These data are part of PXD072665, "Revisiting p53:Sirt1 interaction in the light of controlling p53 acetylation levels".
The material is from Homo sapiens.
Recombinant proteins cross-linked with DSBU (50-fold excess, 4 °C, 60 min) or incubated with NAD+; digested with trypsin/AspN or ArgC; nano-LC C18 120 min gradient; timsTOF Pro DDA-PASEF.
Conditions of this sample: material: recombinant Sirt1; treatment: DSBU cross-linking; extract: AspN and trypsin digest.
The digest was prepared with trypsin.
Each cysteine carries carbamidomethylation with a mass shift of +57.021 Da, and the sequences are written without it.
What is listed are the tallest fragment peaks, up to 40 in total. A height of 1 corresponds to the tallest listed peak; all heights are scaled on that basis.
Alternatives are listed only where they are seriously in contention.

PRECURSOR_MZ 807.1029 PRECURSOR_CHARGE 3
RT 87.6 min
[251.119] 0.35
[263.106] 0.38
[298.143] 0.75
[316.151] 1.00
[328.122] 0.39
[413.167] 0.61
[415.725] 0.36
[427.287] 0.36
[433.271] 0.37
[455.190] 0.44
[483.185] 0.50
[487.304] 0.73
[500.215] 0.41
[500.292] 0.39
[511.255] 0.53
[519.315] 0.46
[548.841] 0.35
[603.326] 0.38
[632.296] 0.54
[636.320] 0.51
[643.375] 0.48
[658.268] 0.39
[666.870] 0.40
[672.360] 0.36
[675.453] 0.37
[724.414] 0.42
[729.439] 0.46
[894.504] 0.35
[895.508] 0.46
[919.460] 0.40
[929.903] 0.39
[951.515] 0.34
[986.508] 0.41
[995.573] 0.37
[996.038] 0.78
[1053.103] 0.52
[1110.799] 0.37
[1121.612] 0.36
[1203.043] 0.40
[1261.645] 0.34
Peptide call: SLDLDSIIDAVRTQYELIAQR, 0.90
Monoisotopic mass: 2418.2755 Da
Source protein: Keratin, type II cytoskeletal 1b (KRT77, Q7Z794)
Position in protein: 328-348
Protein's organism: Homo sapiens
Precursor neutral mass: 2418.287 Da
Fragment annotation: y4+ = 487.304, y6+ = 729.439, y9+ = 1121.612, y12++ = 724.414, y17++ = 996.038, b3+ = 316.151, b3-H2O+ = 298.143